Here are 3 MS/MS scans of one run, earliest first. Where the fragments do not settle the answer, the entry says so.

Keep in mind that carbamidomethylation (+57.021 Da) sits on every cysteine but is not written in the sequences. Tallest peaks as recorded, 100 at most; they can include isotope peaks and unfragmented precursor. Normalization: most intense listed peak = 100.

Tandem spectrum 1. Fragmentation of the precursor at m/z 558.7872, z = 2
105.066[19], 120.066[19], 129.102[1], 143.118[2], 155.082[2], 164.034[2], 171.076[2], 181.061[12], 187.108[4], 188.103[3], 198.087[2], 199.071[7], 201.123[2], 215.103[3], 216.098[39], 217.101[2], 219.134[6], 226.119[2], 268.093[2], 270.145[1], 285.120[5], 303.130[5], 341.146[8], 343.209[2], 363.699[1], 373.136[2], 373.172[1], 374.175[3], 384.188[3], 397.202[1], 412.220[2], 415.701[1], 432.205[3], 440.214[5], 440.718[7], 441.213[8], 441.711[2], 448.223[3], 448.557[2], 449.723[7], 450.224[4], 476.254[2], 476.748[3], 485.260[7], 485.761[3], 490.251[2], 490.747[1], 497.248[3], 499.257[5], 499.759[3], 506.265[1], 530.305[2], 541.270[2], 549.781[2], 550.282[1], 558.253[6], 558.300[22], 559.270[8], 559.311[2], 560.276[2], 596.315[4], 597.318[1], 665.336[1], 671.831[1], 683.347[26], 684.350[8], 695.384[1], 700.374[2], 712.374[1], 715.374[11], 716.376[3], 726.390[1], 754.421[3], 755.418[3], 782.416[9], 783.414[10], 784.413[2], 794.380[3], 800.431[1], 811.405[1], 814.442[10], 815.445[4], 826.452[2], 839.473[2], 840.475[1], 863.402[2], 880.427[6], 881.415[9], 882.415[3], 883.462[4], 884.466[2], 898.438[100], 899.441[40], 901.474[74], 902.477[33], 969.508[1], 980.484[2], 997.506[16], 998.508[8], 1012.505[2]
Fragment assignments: y1 at 120.066, y2 at 219.134, y7 at 715.374, y8 at 814.442, y9 at 901.474, b2 at 216.098, b3 at 303.130, b7 at 712.374, b8 at 783.414, b9 at 898.438, b9(2+) at 449.723, b10 at 997.506, b10(2+) at 499.257, y2-H2O at 201.123, y9-H2O at 883.462, y10-NH3 at 1012.505, y10-H2O(2+) at 506.265, b2-H2O at 198.087, b2-NH3 at 199.071, b3-H2O at 285.120, b4-H2O at 384.188, b5-NH3 at 541.270, b9-H2O at 880.427, b9-NH3 at 881.415, b9-H2O(2+) at 440.718, b9-NH3(2+) at 441.213, b10-NH3 at 980.484, b10-H2O(2+) at 490.251, b10-NH3(2+) at 490.747, a2 at 188.103, a8 at 755.418, a10 at 969.508, precursor-H2O(2+) at 549.781, int(PG) at 155.082, int(SV) at 187.108, int(DV) at 215.103, int(PGA) at 226.119, int(PGAD) at 341.146, int(SVR) at 343.209, int(PGADV) at 440.214, b2 13C at 217.101, b9-NH3(2+) 13C at 441.711, b9(2+) 13C at 450.224, b10(2+) 13C at 499.759, precursor-H2O(2+) 13C at 550.282, y7 13C at 716.376, b8 13C at 784.413, y8 13C at 815.445, b9-NH3 13C at 882.415, y9-H2O 13C at 884.466, b9 13C at 899.441, y9 13C at 902.477, b10 13C at 998.508
Interpretation: SQSVRPGADVT
Confidence in the match: 99%
Calculated mass: 1115.5571 Da | Protein: Basement membrane-specific heparan sulfate proteoglycan core protein (HSPG2, P98160) | Residues the ladder does not order: S1-Q2, R5-G7

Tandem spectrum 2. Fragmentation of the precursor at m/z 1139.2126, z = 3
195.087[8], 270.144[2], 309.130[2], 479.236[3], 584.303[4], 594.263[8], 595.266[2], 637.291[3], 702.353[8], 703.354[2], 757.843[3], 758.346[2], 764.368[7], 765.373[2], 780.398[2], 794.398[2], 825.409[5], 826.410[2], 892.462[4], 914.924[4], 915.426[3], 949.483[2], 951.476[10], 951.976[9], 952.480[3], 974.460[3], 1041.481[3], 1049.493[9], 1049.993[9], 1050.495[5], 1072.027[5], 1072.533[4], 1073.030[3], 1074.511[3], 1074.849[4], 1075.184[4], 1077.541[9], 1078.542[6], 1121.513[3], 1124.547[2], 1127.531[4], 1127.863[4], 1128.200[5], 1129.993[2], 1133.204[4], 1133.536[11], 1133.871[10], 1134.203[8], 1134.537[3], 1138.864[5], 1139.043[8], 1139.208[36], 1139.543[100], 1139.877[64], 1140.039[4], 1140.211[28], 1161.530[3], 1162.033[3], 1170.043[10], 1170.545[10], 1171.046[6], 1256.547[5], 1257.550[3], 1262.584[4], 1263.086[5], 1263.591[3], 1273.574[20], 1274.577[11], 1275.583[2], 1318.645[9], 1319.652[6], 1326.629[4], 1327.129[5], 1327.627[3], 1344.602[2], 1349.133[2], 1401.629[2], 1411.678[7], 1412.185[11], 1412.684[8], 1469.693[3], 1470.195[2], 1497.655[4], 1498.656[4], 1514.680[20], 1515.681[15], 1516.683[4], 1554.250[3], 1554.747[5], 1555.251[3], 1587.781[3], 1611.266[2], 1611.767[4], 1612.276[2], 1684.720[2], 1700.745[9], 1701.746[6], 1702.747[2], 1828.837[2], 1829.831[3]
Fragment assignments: y7 at 702.353, y10 at 974.460, y13 at 1273.574, y13(2+) at 637.291, y14 at 1344.602, y15 at 1401.629, y16 at 1514.680, y16(2+) at 757.843, y18 at 1700.745, y19 at 1828.837, y19(2+) at 914.924, y22(2+) at 1049.493, y25(2+) at 1170.043, y27(2+) at 1262.584, y28(2+) at 1326.629, y30(2+) at 1411.678, y33(2+) at 1554.250, y34(2+) at 1611.266, y34(3+) at 1074.511, b2 at 195.087, b3 at 309.130, b5 at 479.236, b6 at 594.263, b8 at 764.368, b9 at 892.462, b10 at 949.483, b11 at 1077.541, b14 at 1318.645, b17 at 1587.781, b17(2+) at 794.398, b20(2+) at 951.476, b23(2+) at 1072.027, y13-NH3 at 1256.547, y16-NH3 at 1497.655, y25-NH3(2+) at 1161.530, b29-NH3(2+) at 1349.133, precursor-H2O(3+) at 1133.204, precursor-NH3(3+) at 1133.536, precursor(3+) at 1139.208, int(P[Oxidation]GV) at 270.144, int(P[Oxidation]GVKGE) at 584.303, b6 13C at 595.266, y7 13C at 703.354, y16(2+) 13C at 758.346, b8 13C at 765.373, y19(2+) 13C at 915.426, b20(2+) 13C at 951.976, b20(2+) 13C2 at 952.480, y22(2+) 13C at 1049.993, y22(2+) 13C2 at 1050.495, b23(2+) 13C at 1072.533, b23(2+) 13C2 at 1073.030, y34(3+) 13C at 1074.849, y34(3+) 13C2 at 1075.184, b11 13C at 1078.542, precursor-NH3(3+) 13C at 1133.871, precursor-NH3(3+) 13C2 at 1134.203, precursor-NH3(3+) 13C3 at 1134.537, precursor(3+) 13C at 1139.543, precursor(3+) 13C2 at 1139.877, precursor(3+) 13C3 at 1140.211, y25-NH3(2+) 13C at 1162.033, y25(2+) 13C at 1170.545, y25(2+) 13C2 at 1171.046, y13-NH3 13C at 1257.550, y27(2+) 13C at 1263.086, y27(2+) 13C2 at 1263.591, y13 13C at 1274.577, y13 13C2 at 1275.583, b14 13C at 1319.652, y28(2+) 13C at 1327.129, y28(2+) 13C2 at 1327.627, y30(2+) 13C at 1412.185, y30(2+) 13C2 at 1412.684, y16-NH3 13C at 1498.656, y16 13C at 1515.681, y16 13C2 at 1516.683, y33(2+) 13C at 1554.747, y33(2+) 13C2 at 1555.251, y34(2+) 13C at 1611.767, y34(2+) 13C2 at 1612.276, y18 13C at 1701.746, y18 13C2 at 1702.747, y19 13C at 1829.831
Interpretation: GHNGLDGLKGQP[Oxidation]GAP[Oxidation]GVKGEP[Oxidation]GAP[Oxidation]GENGTP[Oxidation]GQTGAR
Confidence in the match: 65%

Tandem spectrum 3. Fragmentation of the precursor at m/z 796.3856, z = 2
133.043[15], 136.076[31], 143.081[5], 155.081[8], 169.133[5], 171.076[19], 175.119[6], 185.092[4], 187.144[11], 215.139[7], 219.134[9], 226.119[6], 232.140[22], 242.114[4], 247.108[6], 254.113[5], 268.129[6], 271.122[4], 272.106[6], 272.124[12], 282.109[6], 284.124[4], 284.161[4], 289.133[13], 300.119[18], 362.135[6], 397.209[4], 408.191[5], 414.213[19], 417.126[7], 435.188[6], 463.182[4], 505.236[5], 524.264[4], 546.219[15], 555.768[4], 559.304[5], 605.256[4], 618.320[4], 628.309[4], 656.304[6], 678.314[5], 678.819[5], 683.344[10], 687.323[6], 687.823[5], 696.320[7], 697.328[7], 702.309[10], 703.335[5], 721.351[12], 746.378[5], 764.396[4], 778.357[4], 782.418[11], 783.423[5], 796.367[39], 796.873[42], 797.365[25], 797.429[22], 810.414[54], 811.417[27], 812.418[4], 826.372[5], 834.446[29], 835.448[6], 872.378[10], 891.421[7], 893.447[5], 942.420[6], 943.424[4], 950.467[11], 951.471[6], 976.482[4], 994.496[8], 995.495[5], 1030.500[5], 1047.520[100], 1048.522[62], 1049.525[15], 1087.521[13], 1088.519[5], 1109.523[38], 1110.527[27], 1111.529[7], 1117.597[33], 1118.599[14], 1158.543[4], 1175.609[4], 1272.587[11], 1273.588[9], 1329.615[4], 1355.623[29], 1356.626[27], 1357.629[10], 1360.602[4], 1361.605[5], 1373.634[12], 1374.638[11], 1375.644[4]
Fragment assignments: y2 at 219.134, b3 at 414.213, b6 at 697.328, b7 at 810.414, b9 at 994.496, b10 at 1109.523, b11 at 1272.587, b12 at 1373.634, b12(2+) at 687.323, b9-H2O at 976.482, b12-H2O at 1355.623, b12-H2O(2+) at 678.314, a7 at 782.418, int(PSD-H2O) at 282.109, int(PEG) at 284.124, int(PSD) at 300.119, int(PEGL) at 397.209, int(PSDY) at 463.182, imm Y at 136.076, b12-H2O(2+) 13C at 678.819, b12(2+) 13C at 687.823, a7 13C at 783.423, b7 13C at 811.417, b7 13C2 at 812.418, b9 13C at 995.495, b10 13C at 1110.527, b10 13C2 at 1111.529, b11 13C at 1273.588, b12-H2O 13C at 1356.626, b12-H2O 13C2 at 1357.629, b12 13C at 1374.638, b12 13C2 at 1375.644
Interpretation: YLHPEGLPSDYTIS
Confidence in the match: 99%
Calculated mass: 1590.7566 Da | Protein: Collagen alpha-1(XIV) chain (COL14A1, Q05707) | Residues the ladder does not order: Y1-H3, P4-G6, P8-S9, I13-S14

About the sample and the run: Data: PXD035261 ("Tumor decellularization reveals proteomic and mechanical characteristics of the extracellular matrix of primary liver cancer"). Organism of origin: Homo sapiens. The digesting enzyme was trypsin. Precursors were fragmented using HCD; instrument: Orbitrap Fusion Lumos.